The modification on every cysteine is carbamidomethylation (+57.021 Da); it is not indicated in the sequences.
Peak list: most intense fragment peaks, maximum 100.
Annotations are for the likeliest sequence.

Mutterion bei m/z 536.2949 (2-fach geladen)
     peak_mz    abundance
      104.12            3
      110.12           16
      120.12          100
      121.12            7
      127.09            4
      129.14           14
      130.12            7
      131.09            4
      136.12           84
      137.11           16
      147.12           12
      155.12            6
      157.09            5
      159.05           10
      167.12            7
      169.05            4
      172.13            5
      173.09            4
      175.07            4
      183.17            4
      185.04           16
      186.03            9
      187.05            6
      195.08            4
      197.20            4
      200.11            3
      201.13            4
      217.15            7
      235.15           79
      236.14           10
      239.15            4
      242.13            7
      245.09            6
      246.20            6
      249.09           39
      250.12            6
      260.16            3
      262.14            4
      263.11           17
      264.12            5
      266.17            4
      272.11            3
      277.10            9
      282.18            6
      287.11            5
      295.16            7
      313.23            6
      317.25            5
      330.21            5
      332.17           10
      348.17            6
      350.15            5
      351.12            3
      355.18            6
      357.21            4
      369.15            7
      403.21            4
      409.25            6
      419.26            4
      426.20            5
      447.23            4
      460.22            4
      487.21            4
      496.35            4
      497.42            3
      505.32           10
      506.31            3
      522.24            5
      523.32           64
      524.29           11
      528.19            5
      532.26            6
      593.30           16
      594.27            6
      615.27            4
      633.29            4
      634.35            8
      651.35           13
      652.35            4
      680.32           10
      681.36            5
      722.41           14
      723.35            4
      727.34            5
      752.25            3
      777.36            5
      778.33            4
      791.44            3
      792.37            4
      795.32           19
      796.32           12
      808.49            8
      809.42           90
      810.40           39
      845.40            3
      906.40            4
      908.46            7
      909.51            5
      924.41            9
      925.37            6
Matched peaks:
mz,ion
185.04,y1+ +R[Label:13C(6)15N(4)]
242.13,y2+ +G
313.23,y3+ +A
426.20,y4+ +L
523.32,y5+ +P
651.35,y6+ +Q
722.41,y7+ +A
809.42,y8+ +S
908.46,y9+ +V
263.11,b2+ +YV
350.15,b3+ +S
167.12,y1-H2O+
295.16,y3-H2O+
409.25,y4-NH3+
505.32,y5-H2O+
634.35,y6-NH3+
791.44,y8-H2O+
792.37,y8-NH3+
245.09,b2-H2O+
332.17,b3-H2O+
403.21,b4-H2O+
532.26,b5-NH3+
235.15,a2+
524.29,y5+ M+1
652.35,y6+ M+1
723.35,y7+ M+1
810.40,y8+ M+1
909.51,y9+ M+1
Match: YVSAQPLAGR[Label:13C(6)15N(4)], probability 99%
Mods: a heavy SILAC label on R10; Formula: C41[13C]6H76N10[15N]4O14; Theoretical neutral mass: 1070.5748 Da; Error: +0.4 ppm; Share of listed intensity explained: 42%; Backbone bonds with an ion: 9 of 9; Protein: Gamma-tubulin complex component 2 (TUBGCP2, Q9BSJ2); Protein positions: 232-241; Species: Homo sapiens; Neutral mass: 1070.575 Da

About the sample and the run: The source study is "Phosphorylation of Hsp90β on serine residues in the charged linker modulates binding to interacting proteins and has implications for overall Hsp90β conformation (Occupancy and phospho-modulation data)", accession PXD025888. The material is from Homo sapiens. Recorded on Orbitrap Fusion. The fragment scans are low resolution (about ±0.5 m/z).